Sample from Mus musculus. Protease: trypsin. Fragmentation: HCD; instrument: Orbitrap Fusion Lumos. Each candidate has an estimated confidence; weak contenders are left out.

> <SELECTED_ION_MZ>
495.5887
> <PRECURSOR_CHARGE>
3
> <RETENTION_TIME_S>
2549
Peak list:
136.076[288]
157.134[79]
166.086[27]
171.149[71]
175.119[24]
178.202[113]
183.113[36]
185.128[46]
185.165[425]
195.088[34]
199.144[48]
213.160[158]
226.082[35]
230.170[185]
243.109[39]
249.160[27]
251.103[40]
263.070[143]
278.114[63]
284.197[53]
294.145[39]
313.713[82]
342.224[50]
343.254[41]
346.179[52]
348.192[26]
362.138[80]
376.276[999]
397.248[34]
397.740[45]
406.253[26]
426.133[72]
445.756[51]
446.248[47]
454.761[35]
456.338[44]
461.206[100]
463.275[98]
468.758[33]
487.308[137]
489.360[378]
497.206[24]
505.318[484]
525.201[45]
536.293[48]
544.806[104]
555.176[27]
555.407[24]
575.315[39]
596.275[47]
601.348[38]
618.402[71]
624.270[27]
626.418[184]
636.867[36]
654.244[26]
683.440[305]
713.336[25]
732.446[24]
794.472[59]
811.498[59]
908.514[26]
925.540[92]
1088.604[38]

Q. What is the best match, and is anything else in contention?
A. VVM[Oxidation]DYENLEK[TMT6plex]
Conf.: 99%
Also possible: none

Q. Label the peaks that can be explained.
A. 376.28 -> y1; 505.32 -> y2; 618.40 -> y3; 732.45 -> y4; 199.14 -> b2; 346.18 -> b3; 461.21 -> b4; 624.27 -> b5; 487.31 -> y2-H2O; 171.15 -> a2; 596.28 -> a5; 362.14 -> int VM[Oxidation]D; 426.13 -> int M[Oxidation]DY; 525.20 -> int VM[Oxidation]DY; 555.18 -> int M[Oxidation]DYE; 136.08 -> Imm-Y; 230.17 -> whole tag

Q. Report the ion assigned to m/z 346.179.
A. Peak m/z 346.179 -> b3: the first 3 residues (VVM), charge 1+.

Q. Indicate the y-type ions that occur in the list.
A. y1, y2, y3 and y4.

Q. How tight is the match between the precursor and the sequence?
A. The computed m/z is 495.5883; the error is therefore +0.8 ppm.

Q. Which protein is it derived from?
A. Purine nucleoside phosphorylase (Pnp, P23492), residues 245 to 254; the same sequence is also encoded elsewhere (other genes: 1).